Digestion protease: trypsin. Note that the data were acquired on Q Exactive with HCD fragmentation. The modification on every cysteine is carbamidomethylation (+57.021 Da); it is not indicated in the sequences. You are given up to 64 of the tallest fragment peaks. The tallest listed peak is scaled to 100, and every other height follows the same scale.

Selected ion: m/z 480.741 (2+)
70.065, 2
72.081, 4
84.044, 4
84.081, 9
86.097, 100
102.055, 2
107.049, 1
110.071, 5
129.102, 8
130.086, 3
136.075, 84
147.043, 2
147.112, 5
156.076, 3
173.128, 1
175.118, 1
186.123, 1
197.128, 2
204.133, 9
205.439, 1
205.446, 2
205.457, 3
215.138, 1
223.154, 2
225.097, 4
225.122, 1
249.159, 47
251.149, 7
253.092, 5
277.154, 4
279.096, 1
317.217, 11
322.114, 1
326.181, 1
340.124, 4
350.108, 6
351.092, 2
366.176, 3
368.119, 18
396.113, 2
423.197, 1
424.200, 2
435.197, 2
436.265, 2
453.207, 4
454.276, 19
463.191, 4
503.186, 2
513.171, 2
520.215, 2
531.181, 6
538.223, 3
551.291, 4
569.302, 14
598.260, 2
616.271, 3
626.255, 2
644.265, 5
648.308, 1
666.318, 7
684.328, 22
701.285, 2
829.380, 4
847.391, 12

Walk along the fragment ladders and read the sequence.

Precursor at m/z 480.741 and 2+, hence neutral mass 959.467 Da.

We read the y series from the C-terminus, starting from water plus a proton (19.018):
y1 147.112: +128.094 = K
y2 204.133: +57.021 = G
y3 317.217: +113.084 = L/I
y4 454.276: +137.059 = H
y5 569.302: +115.026 = a mass that would fit D
y6 684.328: +115.026 = D
y7 847.391: +163.063 = Y
MH+ - last y ion: 113.08 = L/I

b ladder as read from the N-terminus, with a proton (1.007) as the base:
b2 277.154: +276.147 = maybe L/I + Y; order not shown
b(n) 644.265: +367.111 = unidentified residues
Difference between MH+ less water and the last b ion: 298.20 = unidentified residues

Together the steps give LYD[115.026 Da]HLGK, with each open stretch written as its mass. Mass does not tell L from I, so L stands for either.

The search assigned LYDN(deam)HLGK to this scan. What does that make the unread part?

- N(deam): calculated 115.027, observed 115.026
The whole peptide comes to 959.471 Da, against 959.467 measured.

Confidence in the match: 0.99
Assigned peaks:
mz,ion
84.081,imm K-NH3
86.097,imm L/I
110.071,imm H
129.102,y1-H2O
130.086,y1-NH3
136.075,imm Y
147.112,y1
186.123,y2-H2O
204.133,y2
223.154,HL-CO internal
225.097,N(deam)H-CO internal
249.159,a2
251.149,HL internal
253.092,N(deam)H internal
277.154,b2
279.096,YD internal
317.217,y3
366.176,N(deam)HL internal
368.119,DN(deam)H internal
423.197,N(deam)HLG internal
424.200,y7(2+)
436.265,y4-H2O
454.276,y4
531.181,YDN(deam)H internal
569.302,y5
616.271,a5
626.255,b5-H2O
644.265,b5
666.318,y6-H2O
684.328,y6
829.380,y7-H2O
847.391,y7